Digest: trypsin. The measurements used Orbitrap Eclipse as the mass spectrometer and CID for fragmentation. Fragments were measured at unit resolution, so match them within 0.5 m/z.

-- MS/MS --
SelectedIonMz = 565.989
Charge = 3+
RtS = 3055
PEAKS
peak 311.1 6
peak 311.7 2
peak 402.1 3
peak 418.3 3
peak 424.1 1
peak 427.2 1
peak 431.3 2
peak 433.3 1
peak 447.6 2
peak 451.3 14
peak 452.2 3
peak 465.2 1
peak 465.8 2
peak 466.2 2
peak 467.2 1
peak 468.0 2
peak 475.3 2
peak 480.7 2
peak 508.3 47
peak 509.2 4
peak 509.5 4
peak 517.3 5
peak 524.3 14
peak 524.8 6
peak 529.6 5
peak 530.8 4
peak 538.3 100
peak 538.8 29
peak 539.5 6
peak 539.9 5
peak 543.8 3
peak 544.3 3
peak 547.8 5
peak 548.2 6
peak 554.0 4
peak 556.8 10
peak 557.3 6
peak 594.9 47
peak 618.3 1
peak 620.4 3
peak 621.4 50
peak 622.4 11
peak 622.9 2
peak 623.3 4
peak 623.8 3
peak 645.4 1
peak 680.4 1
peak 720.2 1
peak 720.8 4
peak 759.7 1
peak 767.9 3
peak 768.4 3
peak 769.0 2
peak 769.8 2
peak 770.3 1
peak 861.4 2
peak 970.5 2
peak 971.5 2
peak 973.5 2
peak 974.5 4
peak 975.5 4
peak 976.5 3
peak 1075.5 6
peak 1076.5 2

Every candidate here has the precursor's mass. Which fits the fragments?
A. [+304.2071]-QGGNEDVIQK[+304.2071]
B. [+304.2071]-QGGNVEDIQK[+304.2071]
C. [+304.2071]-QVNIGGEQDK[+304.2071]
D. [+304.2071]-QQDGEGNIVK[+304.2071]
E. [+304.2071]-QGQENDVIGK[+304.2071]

Answer E: [+304.2071]-QGQENDVIGK[+304.2071].

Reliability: 99%
Peak annotations: 451.3 y1, 508.3 y2, 621.4 y3, 418.3 y5^2, 475.3 y6^2, 861.4 b5, 1075.5 b7, 538.3 b7^2, 594.9 b8^2, 452.2 y1+i, 509.2 y2+i, 622.4 y3+i, 1076.5 b7+i